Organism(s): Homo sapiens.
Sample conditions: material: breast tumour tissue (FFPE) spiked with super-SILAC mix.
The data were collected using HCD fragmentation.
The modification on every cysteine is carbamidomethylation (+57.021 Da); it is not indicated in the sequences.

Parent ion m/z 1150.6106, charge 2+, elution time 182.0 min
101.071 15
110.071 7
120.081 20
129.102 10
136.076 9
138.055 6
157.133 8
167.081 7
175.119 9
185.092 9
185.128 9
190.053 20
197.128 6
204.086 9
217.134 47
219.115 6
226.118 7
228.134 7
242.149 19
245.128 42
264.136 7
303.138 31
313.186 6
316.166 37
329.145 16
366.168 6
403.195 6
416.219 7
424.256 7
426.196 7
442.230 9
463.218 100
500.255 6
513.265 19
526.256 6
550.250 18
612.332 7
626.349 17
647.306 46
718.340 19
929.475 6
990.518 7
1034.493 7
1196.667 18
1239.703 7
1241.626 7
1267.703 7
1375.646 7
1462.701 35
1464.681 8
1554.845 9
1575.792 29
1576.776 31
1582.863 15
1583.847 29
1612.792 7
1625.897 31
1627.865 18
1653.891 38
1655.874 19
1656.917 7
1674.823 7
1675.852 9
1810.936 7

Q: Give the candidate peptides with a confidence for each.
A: ALQEALVLSDRAPFAAPSPFAE (high)

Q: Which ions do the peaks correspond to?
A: immonium Q at 101.071, immonium F at 120.081, a2 at 157.133, internal-PS-H2O at 167.081, internal-PS at 185.092, b2 at 185.128, internal-PF-CO at 217.134, internal-FA at 219.115, internal-LQ at 242.149, internal-PF at 245.128, b3 at 313.186, internal-APF at 316.166, internal-QEA at 329.145, y3 at 366.168, internal-SPFA at 403.195, b4 at 442.230, y4 at 463.218, b5 at 513.265, y5 at 550.250, b6 at 626.349, y6 at 647.306, y7 at 718.340, b11 at 1196.667, a12 at 1239.703, b12 at 1267.703, y13 at 1375.646, y14 at 1462.701, y15 at 1575.792, b15 at 1582.863, a16 at 1625.897, b16 at 1653.891, y16 at 1674.823

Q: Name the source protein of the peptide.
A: Thymidine phosphorylase (TYMP, P19971), residues 454 to 475.

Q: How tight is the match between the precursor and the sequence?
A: The theoretical m/z is 1150.5997, which gives an error of +9.5 ppm.